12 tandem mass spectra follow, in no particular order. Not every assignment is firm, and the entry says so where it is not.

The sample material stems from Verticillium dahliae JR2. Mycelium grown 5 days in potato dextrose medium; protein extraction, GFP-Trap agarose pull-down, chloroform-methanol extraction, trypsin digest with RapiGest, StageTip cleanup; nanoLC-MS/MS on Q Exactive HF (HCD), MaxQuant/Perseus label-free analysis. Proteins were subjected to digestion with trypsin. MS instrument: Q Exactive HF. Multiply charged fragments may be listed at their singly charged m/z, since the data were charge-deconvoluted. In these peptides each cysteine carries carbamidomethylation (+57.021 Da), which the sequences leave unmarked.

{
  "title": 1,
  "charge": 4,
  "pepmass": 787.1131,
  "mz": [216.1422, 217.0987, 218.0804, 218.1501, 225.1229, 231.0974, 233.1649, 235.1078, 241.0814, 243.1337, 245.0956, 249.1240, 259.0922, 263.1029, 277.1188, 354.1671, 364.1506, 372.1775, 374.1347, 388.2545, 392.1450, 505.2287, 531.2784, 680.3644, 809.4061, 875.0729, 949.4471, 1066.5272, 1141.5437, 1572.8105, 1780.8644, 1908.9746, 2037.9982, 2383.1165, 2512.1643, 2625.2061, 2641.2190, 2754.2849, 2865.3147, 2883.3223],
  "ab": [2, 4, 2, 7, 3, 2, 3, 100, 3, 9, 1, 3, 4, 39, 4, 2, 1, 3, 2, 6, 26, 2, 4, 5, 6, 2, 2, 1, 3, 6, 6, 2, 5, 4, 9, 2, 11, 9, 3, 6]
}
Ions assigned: none
Call: unidentified
Neutral mass: 3144.423 Da

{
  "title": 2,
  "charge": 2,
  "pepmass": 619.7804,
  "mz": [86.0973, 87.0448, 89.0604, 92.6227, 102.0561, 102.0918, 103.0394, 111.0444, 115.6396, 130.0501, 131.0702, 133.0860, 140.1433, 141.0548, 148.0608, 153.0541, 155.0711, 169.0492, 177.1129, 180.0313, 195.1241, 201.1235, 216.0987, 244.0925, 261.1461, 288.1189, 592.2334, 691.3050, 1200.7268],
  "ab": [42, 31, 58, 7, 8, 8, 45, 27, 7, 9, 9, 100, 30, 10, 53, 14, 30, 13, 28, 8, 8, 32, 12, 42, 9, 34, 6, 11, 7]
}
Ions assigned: none
Call: not identified
Neutral mass: 1237.546 Da

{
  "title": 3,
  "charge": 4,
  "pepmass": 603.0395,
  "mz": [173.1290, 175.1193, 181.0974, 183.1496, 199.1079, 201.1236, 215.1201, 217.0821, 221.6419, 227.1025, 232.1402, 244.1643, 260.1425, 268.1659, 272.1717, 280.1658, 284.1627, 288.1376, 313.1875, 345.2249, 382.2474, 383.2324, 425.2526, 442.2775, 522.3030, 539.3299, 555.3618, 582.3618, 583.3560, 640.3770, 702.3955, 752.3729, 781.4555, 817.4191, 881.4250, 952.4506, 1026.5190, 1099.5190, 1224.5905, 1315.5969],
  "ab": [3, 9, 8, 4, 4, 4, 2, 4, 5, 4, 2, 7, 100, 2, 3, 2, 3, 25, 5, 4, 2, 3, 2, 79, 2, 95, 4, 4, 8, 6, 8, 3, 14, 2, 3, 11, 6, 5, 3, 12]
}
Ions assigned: none
Call: no reliable match
Neutral mass: 2408.129 Da

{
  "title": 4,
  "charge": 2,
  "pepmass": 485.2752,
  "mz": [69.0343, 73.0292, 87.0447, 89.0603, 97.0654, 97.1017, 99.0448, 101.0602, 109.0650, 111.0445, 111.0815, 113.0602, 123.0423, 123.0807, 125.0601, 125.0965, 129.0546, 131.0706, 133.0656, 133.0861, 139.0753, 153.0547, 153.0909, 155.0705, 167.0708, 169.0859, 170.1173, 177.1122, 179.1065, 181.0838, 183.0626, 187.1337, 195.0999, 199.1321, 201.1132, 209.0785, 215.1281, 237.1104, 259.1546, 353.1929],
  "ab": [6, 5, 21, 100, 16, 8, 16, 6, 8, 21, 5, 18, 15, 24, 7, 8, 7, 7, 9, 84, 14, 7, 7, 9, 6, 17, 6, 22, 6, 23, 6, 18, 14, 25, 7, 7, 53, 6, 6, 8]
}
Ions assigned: none
Call: unidentified
Neutral mass: 968.536 Da

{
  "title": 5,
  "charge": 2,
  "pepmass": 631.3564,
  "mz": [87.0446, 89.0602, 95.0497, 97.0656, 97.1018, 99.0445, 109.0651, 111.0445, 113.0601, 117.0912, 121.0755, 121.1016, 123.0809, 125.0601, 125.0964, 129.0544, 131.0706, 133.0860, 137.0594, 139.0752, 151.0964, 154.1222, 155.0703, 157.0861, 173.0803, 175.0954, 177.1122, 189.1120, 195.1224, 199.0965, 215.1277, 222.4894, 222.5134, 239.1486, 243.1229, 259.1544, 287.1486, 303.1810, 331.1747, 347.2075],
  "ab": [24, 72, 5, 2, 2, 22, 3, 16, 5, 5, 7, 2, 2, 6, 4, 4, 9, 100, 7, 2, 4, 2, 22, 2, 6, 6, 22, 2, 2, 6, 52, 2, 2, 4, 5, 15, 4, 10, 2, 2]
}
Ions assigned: none
Call: unidentified
Neutral mass: 1260.698 Da

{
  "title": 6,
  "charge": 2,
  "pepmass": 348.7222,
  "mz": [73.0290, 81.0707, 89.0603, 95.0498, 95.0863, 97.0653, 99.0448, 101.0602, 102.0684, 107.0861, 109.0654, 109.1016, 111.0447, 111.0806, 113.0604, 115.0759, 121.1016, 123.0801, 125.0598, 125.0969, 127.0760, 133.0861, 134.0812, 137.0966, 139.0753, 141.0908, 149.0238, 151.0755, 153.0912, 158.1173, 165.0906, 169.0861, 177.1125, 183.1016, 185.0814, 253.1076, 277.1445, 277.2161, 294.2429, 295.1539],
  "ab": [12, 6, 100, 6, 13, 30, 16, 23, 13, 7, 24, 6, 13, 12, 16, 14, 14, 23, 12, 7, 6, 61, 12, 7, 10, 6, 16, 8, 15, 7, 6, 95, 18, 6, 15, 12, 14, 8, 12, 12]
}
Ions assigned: none
Call: unidentified
Neutral mass: 695.430 Da

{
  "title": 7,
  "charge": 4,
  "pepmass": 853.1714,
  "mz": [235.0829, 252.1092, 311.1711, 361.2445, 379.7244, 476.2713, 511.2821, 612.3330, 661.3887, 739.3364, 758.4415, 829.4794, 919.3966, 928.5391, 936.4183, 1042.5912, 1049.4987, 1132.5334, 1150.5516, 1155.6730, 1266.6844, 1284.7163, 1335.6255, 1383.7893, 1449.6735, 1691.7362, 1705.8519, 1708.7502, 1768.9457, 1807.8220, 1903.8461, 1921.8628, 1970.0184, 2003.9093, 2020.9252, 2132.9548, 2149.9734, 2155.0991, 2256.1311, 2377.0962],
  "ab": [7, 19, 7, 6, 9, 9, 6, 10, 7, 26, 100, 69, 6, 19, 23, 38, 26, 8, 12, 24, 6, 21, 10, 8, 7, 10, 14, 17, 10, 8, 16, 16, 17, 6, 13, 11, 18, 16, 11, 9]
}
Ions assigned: none
Call: unknown
Neutral mass: 3408.656 Da

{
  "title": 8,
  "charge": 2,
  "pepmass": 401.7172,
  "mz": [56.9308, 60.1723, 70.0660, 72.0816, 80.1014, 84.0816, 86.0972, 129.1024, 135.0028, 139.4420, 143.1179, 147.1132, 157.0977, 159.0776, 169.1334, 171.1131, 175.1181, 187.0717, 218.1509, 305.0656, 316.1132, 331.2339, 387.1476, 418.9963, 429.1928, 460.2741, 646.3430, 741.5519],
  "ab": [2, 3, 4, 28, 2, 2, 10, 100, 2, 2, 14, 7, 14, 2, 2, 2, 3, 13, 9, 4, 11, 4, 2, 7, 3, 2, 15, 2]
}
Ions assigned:
129.1024	a2
72.0816	imm(V)
646.3430	y6
157.0977	b2
187.0717	internal GE
316.1132	internal GEE
86.0972	imm(L/I)
218.1509	y2
147.1132	y1
331.2339	y3
460.2741	y4
84.0816	imm(K-NH3)
159.0776	internal GE-CO
Call: GVGEEIAK 75%; else other 25%
Neutral mass: 801.420 Da

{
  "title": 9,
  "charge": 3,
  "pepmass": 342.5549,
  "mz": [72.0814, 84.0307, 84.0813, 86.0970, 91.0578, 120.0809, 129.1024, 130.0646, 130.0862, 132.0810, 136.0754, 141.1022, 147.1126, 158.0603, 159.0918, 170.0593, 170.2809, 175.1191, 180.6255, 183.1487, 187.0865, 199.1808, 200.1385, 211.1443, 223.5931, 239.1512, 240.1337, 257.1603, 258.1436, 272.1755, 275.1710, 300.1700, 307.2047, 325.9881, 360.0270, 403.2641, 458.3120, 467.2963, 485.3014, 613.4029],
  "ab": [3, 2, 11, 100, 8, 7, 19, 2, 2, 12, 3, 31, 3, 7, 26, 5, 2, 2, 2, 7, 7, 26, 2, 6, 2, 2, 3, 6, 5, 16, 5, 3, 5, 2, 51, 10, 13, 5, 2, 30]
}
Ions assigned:
86.0970	imm(L/I)
613.4029	y5
159.0918	imm(W)
199.1808	a2
129.1024	y1-H2O
272.1755	internal LW-CO
84.0813	imm(K-NH3)
403.2641	y3
183.1487	internal PI-CO
257.1603	y2-H2O
211.1443	internal PI
275.1710	y2
467.2963	internal PIKQ
307.2047	y5²⁺
258.1436	y2-NH3
300.1700	internal LW
147.1126	y1
130.0862	y1-NH3
Call: LLWPIKQK 80%; else other 20%
Neutral mass: 1024.643 Da

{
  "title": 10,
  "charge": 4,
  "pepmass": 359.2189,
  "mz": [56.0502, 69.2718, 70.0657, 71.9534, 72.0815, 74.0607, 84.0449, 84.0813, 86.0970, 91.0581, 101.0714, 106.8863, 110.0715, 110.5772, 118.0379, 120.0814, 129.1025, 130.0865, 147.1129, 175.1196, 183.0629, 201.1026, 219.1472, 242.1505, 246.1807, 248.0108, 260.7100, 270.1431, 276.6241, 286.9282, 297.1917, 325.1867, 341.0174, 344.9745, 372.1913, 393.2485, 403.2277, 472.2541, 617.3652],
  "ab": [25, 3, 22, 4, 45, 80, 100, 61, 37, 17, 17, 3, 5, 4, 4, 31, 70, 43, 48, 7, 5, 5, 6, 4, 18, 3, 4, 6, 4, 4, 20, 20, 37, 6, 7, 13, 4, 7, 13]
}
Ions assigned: none
Call: none found
Neutral mass: 1432.846 Da

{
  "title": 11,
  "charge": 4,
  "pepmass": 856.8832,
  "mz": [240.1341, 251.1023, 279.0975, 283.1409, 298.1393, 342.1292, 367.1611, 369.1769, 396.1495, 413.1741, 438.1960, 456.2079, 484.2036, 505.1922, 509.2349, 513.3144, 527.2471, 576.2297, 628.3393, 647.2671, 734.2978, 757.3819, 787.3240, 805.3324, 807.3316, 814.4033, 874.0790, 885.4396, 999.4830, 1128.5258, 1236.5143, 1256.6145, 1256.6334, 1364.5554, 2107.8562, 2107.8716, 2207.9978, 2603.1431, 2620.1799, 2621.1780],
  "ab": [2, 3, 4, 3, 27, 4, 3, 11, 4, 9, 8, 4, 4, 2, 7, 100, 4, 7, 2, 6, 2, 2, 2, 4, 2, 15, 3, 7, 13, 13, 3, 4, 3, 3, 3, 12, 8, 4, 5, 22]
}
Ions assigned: none
Call: no confident match
Neutral mass: 3423.504 Da

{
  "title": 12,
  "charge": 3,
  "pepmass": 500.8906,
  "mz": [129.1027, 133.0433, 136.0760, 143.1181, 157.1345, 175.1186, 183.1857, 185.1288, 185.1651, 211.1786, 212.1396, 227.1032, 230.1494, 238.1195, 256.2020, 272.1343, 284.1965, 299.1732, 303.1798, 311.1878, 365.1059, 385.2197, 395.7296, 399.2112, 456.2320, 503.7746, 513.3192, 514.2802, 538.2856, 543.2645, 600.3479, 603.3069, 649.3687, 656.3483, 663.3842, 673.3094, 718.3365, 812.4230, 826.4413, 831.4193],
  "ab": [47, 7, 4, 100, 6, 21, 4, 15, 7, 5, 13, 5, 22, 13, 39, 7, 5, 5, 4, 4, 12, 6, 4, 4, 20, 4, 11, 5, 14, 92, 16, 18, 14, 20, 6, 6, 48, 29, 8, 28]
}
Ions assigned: none
Call: unknown
Neutral mass: 1499.650 Da